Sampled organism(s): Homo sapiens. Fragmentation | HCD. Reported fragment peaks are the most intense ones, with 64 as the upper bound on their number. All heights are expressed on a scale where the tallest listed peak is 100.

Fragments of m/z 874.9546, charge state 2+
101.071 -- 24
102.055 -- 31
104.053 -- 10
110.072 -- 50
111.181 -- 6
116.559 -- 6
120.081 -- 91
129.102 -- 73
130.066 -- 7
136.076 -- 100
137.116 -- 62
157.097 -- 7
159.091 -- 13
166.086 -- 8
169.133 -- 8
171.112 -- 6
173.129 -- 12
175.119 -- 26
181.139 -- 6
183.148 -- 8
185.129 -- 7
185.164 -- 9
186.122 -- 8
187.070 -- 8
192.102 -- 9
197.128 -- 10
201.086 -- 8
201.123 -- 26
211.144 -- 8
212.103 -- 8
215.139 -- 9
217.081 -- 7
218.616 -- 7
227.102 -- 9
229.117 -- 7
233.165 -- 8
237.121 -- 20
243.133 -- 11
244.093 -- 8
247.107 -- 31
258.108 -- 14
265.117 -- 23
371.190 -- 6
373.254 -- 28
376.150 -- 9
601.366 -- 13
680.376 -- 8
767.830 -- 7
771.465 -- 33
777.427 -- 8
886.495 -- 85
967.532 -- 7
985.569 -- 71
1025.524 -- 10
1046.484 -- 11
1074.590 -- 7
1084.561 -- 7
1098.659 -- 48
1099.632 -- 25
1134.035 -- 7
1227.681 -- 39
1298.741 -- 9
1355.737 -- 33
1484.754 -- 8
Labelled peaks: 102.055 imm(E), 136.076 imm(Y), 171.112 int(AV), 175.119 y_1, 187.070 int(EG), 201.086 int(AE), 201.123 int(LD-28), 215.139 int(EL-28), 229.117 int(LD), 237.121 a_2, 243.133 int(EL), 247.107 b_2-18, 258.108 int(EGA), 265.117 b_2, 371.190 int(GAEL), 373.254 y_3, 376.150 b_3-18, 601.366 y_5, 771.465 y_7, 886.495 y_8, 985.569 y_9, 1098.659 y_10, 1227.681 y_11, 1298.741 y_12, 1355.737 y_13
What it could be:
- YTEGAELVDAVLDVVR, firm
Modifications: none | Mass error: -2.6 ppm | Share of listed intensity explained: 54% | Bonds covered: 11 of 15